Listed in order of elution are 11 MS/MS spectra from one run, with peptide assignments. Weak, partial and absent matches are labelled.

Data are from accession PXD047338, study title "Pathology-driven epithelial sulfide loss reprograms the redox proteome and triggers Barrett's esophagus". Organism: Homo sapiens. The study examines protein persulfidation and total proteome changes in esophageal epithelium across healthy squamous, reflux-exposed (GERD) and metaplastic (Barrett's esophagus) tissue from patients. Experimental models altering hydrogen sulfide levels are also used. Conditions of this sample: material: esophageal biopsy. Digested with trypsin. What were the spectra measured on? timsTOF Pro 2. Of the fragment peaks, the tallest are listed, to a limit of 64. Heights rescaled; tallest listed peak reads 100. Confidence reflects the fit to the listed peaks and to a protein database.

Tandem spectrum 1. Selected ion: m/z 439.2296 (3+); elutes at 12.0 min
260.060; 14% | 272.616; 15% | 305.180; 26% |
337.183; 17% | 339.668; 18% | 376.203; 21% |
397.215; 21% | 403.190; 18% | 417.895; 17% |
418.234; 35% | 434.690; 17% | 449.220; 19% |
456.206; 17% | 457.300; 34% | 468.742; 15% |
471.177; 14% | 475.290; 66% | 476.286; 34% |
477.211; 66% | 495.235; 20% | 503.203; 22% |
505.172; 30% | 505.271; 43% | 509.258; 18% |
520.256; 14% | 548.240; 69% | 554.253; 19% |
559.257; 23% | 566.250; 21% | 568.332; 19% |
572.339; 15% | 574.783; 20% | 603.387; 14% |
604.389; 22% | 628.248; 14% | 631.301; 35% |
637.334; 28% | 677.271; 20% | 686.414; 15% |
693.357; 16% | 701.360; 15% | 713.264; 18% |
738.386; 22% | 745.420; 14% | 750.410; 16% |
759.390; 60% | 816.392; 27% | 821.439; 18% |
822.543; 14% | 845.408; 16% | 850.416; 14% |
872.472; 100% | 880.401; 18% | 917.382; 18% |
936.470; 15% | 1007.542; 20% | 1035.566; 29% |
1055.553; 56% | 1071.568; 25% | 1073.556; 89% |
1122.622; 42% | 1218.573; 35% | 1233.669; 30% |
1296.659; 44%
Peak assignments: 305.180 is y3+ +GTK; 475.290 is y5+ +GL; 603.387 is y6+ +K; 750.410 is y7+ +M[Oxidation]; 821.439 is y8+ +A; 936.470 is y9+ +D; 468.742 is y9++; 1073.556 is y10+ +H; 566.250 is b5+; 686.414 is y7-CH4SO+; 872.472 is y9-CH4SO+; 1122.622 is y11-CH4SO+; 477.211 is b4-H2O+; 548.240 is b5-H2O+; 880.401 is b8-H2O+; 417.895 is p-CH4SO+++
Leading candidate: ELHDAM[Oxidation]KGLGTK (almost certain, 99%)
Calculated mass: 1314.6602 Da
Order taken from the database: E1-L2, G8-L9, G10-K12

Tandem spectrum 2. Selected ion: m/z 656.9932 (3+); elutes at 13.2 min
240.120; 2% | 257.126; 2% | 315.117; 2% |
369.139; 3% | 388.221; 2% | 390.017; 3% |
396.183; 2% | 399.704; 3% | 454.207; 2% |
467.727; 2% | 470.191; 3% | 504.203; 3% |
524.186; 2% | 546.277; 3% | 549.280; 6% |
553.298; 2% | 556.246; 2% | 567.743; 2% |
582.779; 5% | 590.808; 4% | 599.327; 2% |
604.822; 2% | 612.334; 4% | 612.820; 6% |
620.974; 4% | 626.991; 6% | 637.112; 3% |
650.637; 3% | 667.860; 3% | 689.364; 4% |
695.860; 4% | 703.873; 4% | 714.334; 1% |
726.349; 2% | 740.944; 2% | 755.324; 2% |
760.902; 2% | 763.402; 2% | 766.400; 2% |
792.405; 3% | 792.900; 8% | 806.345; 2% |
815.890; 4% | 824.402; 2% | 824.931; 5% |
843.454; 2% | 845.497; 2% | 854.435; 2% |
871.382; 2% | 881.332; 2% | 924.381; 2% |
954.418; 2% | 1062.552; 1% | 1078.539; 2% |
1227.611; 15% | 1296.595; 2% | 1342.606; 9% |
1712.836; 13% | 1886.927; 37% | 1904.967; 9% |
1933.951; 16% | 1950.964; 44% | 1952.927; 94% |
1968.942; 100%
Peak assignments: 467.727 is y8++; 1227.611 is y11+ +VGH; 1342.606 is y12+ +D; 792.405 is y14++ +LK; 1712.836 is y15+ +E; 257.126 is b2+ +QQ; 599.327 is y6-CH4SO+; 556.246 is y10-NH3++; 369.139 is b3-NH3+; 824.402 is b7-NH3+
Leading candidate: QQELKDVGHRDQM[Oxidation]AAAR (highly likely, 90%)
Calculated mass: 1967.9596 Da
Order taken from the database: L4-K5, V7-H9, R10-R17

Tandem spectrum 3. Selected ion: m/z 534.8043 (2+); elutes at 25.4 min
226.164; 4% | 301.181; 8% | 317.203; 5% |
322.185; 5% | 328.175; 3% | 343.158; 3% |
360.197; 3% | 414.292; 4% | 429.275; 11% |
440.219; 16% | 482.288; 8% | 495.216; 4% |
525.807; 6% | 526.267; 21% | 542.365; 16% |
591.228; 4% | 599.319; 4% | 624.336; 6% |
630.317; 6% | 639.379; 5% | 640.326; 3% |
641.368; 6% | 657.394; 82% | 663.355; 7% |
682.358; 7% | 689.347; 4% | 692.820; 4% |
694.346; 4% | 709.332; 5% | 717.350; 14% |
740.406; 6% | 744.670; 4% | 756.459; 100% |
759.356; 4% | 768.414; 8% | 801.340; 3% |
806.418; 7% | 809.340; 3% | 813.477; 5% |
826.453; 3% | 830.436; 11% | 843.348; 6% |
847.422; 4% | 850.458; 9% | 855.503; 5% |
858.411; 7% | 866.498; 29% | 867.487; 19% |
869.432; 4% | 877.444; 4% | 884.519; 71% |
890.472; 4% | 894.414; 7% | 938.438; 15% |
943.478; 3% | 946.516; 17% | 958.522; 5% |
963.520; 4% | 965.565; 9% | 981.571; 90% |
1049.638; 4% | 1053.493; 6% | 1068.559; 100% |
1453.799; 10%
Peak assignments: 429.275 is y4+; 542.365 is y5+ +I; 657.394 is y6+ +D; 756.459 is y7+ +V; 884.519 is y8+ +Q; 981.571 is y9+ +P; 640.326 is b6+; 768.414 is b7+ +K; 639.379 is y6-H2O+; 866.498 is y8-H2O+; 867.487 is y8-NH3+; 482.288 is y9-H2O++; 525.807 is p-H2O++; 343.158 is int. QVD
Leading candidate: SPQVDIKGPK (almost certain, 99%)
Calculated mass: 1067.5975 Da
Order taken from the database: G8-K10

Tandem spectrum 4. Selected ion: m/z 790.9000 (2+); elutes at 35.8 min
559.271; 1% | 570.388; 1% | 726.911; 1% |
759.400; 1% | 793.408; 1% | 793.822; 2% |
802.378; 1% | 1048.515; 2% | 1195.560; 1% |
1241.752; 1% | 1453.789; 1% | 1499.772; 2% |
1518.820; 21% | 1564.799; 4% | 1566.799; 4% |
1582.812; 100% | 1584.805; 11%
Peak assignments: no assignments
Leading candidate: M[Oxidation]QKEITALAPSTM[Oxidation]K (about even, 60%)

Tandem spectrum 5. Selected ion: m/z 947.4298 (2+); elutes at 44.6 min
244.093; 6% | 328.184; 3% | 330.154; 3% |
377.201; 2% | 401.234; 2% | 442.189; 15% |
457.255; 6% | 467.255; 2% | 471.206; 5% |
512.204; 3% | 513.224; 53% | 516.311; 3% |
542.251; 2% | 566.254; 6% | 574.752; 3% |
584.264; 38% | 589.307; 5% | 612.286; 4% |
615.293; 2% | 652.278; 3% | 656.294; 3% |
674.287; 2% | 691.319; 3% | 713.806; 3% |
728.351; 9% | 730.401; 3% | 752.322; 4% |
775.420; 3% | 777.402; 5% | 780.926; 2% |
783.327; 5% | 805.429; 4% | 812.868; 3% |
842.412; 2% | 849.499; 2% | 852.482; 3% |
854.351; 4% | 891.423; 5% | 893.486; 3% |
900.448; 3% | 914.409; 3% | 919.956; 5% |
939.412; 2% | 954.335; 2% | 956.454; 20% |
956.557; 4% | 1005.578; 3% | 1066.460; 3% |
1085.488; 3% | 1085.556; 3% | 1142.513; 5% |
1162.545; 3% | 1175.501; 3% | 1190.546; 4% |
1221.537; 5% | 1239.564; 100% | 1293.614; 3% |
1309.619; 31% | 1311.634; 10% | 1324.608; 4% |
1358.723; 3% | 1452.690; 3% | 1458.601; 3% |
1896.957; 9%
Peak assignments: 457.255 is y4+; 728.351 is y7+ +GVD; 842.412 is y9+ +GG; 956.454 is y11+ +GG; 1085.488 is y12+ +E; 1142.513 is y13+ +G; 1239.564 is y14+ +P; 691.319 is y16++ +AA; 1452.690 is y17+ +A; 812.868 is y19++ +GD; 442.189 is b5+; 513.224 is b6+ +A; 584.264 is b7+ +A; 939.412 is y11-NH3+; 1221.537 is y14-H2O+; 566.254 is b7-H2O+; 244.093 is int. GDA
Leading candidate: [Acetyl]-AGVGDAAAPGEGGGGGVDGPQR (highly likely, 90%)
Calculated mass: 1892.8613 Da
Order taken from the database: A1-V3, G4-D5, G16-D18, G19-R22

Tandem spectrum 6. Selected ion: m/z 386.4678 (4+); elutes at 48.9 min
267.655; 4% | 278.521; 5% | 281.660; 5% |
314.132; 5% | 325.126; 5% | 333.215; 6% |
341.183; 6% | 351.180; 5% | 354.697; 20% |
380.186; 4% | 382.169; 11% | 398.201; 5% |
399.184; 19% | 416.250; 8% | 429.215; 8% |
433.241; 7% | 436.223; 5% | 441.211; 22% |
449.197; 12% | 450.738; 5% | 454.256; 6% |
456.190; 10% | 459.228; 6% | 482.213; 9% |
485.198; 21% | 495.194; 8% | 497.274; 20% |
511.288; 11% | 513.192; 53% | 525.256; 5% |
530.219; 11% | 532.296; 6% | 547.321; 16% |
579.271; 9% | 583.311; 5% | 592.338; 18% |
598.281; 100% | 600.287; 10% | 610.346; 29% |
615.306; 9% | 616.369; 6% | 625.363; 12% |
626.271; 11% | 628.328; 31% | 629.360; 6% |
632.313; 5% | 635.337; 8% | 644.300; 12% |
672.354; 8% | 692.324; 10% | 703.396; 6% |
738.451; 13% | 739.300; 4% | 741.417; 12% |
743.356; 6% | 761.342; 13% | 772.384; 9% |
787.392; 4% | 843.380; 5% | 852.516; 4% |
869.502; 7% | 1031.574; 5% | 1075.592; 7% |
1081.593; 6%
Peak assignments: 333.215 is y3+ +SVK; 692.324 is y6+ +PDM[Oxidation]; 511.288 is b5+; 610.346 is b6+ +V; 738.451 is b7+ +K; 416.250 is y4-CH4SO+; 628.328 is y6-CH4SO+; 741.417 is y7-CH4SO+; 787.392 is y7-H2O+; 592.338 is b6-H2O+
Leading candidate: LKGPDVKLPDM[Oxidation]SVK (highly likely, 90%)
Calculated mass: 1541.8487 Da
Order taken from the database: L1-D5, P9-M11, S12-K14

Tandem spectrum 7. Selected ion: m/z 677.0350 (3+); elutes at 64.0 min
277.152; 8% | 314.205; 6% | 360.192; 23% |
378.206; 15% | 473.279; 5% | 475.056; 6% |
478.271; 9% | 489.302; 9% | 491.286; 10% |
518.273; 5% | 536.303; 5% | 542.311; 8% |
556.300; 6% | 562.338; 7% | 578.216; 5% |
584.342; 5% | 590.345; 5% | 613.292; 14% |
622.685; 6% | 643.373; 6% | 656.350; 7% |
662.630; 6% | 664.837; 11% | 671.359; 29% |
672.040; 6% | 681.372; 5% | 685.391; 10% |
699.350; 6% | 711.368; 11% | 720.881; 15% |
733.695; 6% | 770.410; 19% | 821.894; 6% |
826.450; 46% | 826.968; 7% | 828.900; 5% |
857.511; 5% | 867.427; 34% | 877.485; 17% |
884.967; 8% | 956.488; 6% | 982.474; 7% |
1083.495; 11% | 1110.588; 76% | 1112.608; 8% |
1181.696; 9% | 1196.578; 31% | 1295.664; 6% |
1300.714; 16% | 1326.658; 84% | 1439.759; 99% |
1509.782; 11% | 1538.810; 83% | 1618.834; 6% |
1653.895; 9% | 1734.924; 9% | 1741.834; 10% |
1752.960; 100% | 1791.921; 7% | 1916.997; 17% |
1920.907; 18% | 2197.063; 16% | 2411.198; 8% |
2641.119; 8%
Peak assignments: 1110.588 is y10+; 1326.658 is y12+ +TD; 1439.759 is y13+ +L; 1538.810 is y14+ +V; 826.450 is y15++ +L; 1752.960 is y16+ +T; 277.152 is b2+ +LY; 378.206 is b3+ +T; 491.286 is b4+ +L; 590.345 is b5+ +V; 711.368 is y13-H2O++; 1734.924 is y16-H2O+; 360.192 is b3-H2O+; 473.279 is b4-H2O+; 1653.895 is b15-NH3+; 826.968 is b15-H2O++; 884.967 is b16-NH3++; 671.359 is p-NH3+++; 314.205 is int. TLV
Leading candidate: LYTLVLTDPDAPSRKDPK (highly likely, 90%)
Calculated mass: 2028.0892 Da
Order taken from the database: L1-Y2, T7-D8, P9-K18

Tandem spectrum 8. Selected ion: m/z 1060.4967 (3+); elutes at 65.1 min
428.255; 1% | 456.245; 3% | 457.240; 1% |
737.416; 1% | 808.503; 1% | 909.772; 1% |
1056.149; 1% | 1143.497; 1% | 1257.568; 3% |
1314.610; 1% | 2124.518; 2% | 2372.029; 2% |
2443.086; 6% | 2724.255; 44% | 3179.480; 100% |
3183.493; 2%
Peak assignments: 2372.029 is y20+; 2443.086 is y21+ +A; 1257.568 is y22++ +A; 2724.255 is y24+ +PL; 456.245 is b5+; 737.416 is b8+ +PLA; 3179.480 is p+
Leading candidate: VADGLPLAASM[Oxidation]QEDEQSGRDLQQYQSQAK (about even, 60%)

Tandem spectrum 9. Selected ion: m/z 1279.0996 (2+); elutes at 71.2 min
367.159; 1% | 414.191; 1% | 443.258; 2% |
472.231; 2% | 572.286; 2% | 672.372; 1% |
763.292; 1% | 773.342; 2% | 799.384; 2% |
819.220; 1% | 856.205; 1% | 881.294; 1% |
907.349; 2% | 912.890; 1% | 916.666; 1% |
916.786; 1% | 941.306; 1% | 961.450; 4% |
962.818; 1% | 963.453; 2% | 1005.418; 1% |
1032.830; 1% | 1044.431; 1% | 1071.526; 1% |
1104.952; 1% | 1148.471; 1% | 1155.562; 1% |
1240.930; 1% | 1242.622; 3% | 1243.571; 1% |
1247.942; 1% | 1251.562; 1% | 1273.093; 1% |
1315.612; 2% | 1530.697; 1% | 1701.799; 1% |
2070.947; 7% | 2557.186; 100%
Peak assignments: 443.258 is y5+; 1315.612 is y13+; 1530.697 is y15+ +SQ; 799.384 is b8+; 2557.186 is p+
Leading candidate: TDVTAPDVEVSQPGM[Oxidation]EVDVEAPGAK (about even, 60%)

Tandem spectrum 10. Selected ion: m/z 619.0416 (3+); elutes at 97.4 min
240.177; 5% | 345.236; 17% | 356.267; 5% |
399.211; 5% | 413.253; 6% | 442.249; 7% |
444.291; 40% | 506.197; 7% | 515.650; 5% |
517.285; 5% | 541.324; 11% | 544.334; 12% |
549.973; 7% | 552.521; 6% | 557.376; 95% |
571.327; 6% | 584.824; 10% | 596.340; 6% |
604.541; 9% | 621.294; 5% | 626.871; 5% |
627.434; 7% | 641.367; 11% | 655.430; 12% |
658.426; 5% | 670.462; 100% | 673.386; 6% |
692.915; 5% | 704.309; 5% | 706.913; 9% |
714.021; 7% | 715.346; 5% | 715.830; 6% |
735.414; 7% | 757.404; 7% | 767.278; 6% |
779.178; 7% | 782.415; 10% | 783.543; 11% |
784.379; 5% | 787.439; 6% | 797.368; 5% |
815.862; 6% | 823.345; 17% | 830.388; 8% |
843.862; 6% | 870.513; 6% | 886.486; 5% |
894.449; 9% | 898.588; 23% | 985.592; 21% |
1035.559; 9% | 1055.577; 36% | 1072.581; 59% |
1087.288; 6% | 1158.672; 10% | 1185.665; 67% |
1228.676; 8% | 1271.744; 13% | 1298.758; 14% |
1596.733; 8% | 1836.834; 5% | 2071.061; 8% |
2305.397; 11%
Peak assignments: 444.291 is y4+; 557.376 is y5+ +L; 670.462 is y6+ +I; 783.543 is y7+ +I; 898.588 is y8+ +D; 985.592 is y9+ +S; 356.267 is b3+ +KKV; 655.430 is b5+ +WI; 870.513 is b7+ +NT; 1072.581 is b9+ +SD; 1185.665 is b10+ +I; 1298.758 is b11+ +I; 584.824 is b10-NH3++; 641.367 is b11-NH3++; 627.434 is a5+
Leading candidate: KKVWINTSDIILVGLR (almost certain, 99%)
Calculated mass: 1854.1091 Da
Order taken from the database: K1-V3, W4-I5, N6-T7, V13-R16

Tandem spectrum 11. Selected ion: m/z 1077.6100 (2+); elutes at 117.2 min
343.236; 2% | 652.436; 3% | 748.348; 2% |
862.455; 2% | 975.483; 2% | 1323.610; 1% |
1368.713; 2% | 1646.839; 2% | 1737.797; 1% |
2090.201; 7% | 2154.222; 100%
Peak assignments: 343.236 is y3+ +PVK; 652.436 is y6+ +PIV; 975.483 is b8+; 2154.222 is p+
Leading candidate: TKVM[Oxidation]QEEIFGPILPIVPVK (about even, 60%)